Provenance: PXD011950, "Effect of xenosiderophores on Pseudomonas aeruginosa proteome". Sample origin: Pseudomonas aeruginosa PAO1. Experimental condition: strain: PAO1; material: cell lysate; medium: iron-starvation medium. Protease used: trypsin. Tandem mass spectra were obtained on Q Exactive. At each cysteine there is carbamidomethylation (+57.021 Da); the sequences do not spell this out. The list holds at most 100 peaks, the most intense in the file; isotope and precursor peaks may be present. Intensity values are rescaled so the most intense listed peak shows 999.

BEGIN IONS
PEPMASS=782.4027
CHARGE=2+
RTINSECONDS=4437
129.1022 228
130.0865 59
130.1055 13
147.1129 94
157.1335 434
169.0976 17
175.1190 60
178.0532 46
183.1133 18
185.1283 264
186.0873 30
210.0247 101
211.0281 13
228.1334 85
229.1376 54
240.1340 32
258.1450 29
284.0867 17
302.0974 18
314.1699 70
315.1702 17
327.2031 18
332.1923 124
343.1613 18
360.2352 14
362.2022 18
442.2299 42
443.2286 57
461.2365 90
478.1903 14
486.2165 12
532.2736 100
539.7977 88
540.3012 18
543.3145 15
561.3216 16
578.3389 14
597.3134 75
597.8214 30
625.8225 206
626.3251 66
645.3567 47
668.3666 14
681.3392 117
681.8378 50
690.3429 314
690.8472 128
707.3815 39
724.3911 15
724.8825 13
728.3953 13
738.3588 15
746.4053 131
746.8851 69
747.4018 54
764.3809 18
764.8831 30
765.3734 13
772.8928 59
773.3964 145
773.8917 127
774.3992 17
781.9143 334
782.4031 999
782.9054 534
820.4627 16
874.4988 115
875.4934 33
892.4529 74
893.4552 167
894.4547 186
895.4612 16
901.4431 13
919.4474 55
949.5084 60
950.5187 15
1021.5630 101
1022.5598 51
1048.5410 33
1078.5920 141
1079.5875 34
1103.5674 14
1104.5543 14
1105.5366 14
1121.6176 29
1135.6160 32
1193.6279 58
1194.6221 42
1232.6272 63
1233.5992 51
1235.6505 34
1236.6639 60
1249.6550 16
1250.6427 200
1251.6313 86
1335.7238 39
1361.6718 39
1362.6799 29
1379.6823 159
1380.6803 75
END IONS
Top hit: AIEGN(deam)GFKTLAEGQK
Certainty: 99%
Alternatives: none in contention
Formula: C68H110N18O24 | Monoisotopic mass: 1562.7940 Da | Error: -2.0 ppm | Matched intensity: 74% | Bond coverage: 13 of 14 | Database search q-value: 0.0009 | From protein: Probable cold-shock protein (PA0456, Q9I662) | Residues: 34-48 | Taxon: Pseudomonas aeruginosa | Residues the ladder does not order: G13-Q14
Fragment annotation:
- y1, 147.1129
- y3, 332.1923
- y4, 461.2365
- y5, 532.2736
- y6, 645.3567
- y7, 746.4053
- y8, 874.4988
- y9, 1021.5630
- y10, 1078.5920
- y10++, 539.7977
- y11, 1193.6279
- y11++, 597.3134
- y12, 1250.6427
- y12++, 625.8225
- y13, 1379.6823
- y13++, 690.3429
- y14++, 746.8851
- b2, 185.1283
- b3, 314.1699
- b5, 486.2165
- b9, 919.4474
- b11, 1103.5674
- b12, 1232.6272
- y1-H2O, 129.1022
- y1-NH3, 130.0865
- y2-NH3, 258.1450
- y4-H2O, 443.2286
- y7-H2O, 728.3953
- y12-NH3, 1233.5992
- y13-H2O, 1361.6718
- y13-H2O++, 681.3392
- b9-H2O, 901.4431
- a2, 157.1335
- p-H2O++, 773.3964
- p++, 782.4031
- int. GQ, 186.0873
- int. EGN(deam)-H2O, 284.0867
- int. EGN(deam), 302.0974
- y1-H2O 13C, 130.1055
- b3 13C, 315.1702
- y10++ 13C, 540.3012
- y12++ 13C, 626.3251
- y13-H2O++ 13C, 681.8378
- y13++ 13C, 690.8472
- y7 13C, 747.4018
- p-H2O++ 13C, 773.8917
- p-H2O++ 13C2, 774.3992
- p++ 13C, 782.9054
- y9 13C, 1022.5598
- y10 13C, 1079.5875
- y11 13C, 1194.6221
- y13-H2O 13C, 1362.6799
- y13 13C, 1380.6803